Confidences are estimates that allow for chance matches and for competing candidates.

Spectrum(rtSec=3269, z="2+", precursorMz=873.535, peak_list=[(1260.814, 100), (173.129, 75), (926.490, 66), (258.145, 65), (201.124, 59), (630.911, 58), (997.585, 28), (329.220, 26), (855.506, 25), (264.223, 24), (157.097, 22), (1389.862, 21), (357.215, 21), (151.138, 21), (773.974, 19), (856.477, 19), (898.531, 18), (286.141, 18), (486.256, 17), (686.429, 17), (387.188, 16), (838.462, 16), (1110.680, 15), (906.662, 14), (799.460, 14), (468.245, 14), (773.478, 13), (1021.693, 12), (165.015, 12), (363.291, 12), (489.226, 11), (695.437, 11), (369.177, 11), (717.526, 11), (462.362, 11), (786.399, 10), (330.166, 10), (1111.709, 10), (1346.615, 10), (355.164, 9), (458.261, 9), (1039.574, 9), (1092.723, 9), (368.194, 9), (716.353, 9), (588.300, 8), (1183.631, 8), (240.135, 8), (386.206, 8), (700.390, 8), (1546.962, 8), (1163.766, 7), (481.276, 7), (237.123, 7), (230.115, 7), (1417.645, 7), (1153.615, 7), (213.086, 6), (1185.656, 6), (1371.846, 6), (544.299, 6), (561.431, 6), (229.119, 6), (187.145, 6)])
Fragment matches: 151.138 y1; 157.097 internal-VG; 173.129 a2; 201.124 b2; 229.119 internal-VE; 240.135 b3-H2O; 258.145 b3; 264.223 y2; 286.141 internal-GVE; 329.220 a4; 355.164 internal-PAAD; 357.215 b4; 363.291 y3; 369.177 internal-EPAA; 458.261 a5; 462.362 y4; 468.245 b5-H2O; 486.256 b5; 561.431 y5; 630.911 y13(2+); 686.429 y14-H2O(2+); 695.437 y14(2+); 717.526 y7; 773.478 y16(2+); 773.974 y16(2+) M+1; 906.662 y9; 1021.693 y10; 1092.723 y11; 1163.766 y12; 1185.656 b13; 1260.814 y13; 1371.846 y14-H2O; 1389.862 y14
Call: TVGVEPAADGK[Label:2H(4)]GVVVVIK[Label:2H(4)] (confidence 0.99)
PTMs: a SILAC label on K11 and a SILAC label on K18
Calculated mass: 1745.0538 Da
Share of listed intensity explained: 65%
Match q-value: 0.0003
From protein: Large ribosomal subunit protein eL28 (RPL28, P46779)
Residues: 48-65
Protein's organism: Homo sapiens

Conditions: The sample was sourced from Homo sapiens. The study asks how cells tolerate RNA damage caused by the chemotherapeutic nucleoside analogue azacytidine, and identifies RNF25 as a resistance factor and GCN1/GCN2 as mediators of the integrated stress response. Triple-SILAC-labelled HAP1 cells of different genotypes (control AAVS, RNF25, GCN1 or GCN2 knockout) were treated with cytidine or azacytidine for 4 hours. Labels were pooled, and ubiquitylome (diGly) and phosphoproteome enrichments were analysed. The sample: strain: HAP1; material: cells; dose: 5 µM; time: 4 hours; extract: diGly (ubiquitin remnant) peptide enrichment. enzyme=trypsin. Instrument used: Q Exactive Plus. Fragmentation used: HCD.